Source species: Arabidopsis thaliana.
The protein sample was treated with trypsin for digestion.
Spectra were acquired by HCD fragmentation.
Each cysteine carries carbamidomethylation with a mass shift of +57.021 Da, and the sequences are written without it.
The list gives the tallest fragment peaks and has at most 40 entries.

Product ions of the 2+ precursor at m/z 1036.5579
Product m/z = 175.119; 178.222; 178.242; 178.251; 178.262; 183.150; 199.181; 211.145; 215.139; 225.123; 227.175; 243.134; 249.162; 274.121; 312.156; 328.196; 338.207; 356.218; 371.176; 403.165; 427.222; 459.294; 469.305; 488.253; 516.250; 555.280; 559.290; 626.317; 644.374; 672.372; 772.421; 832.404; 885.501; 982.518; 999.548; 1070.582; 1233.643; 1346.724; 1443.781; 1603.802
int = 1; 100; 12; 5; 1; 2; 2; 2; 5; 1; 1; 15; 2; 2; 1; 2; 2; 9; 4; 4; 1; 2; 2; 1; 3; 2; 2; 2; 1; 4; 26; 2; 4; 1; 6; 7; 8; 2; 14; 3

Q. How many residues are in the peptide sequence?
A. Residue count: 18.

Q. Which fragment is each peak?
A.
y4: 459.294
y7 +PSE: 772.421
y8 +L: 885.501
y9 +N: 999.548
y10 +A: 1070.582
y11 +Y: 1233.643
y12 +I: 1346.724
y13 +P: 1443.781
y14 +C: 1603.802
b2 +EL: 243.134
b3 +I: 356.218
b4 +I: 469.305
y3-H2O: 328.196
y9-NH3: 982.518
b2-H2O: 225.123
b3-H2O: 338.207
a2: 215.139
internal-PI-CO: 183.150
internal-LI-CO: 199.181
internal-PI: 211.145
internal-LI: 227.175
internal-IC: 274.121
internal-ICP: 371.176
internal-LPSE: 427.222
internal-PSELQ: 555.280
internal-PIYAN: 559.290
internal-PSELQA: 626.317
internal-PIYANL: 672.372

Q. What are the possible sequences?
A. ELIICPIYANLPSELQAK
ID confidence: almost certain, 99%

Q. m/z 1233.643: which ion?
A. Peak at m/z 1233.643, assigned y11: the last 11 residues (YANLPSELQAK), charge 1+.

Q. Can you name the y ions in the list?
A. y4, y7, y8, y9, y10, y11, y12, y13 and y14.

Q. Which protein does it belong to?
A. Probable pre-mRNA-splicing factor ATP-dependent RNA helicase DEAH6 (MEE29, F4IJV4), residues 645 to 662; number of other genes with the same peptide: 7.

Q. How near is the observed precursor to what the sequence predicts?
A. Calc. m/z 1036.5585, error -0.5 ppm.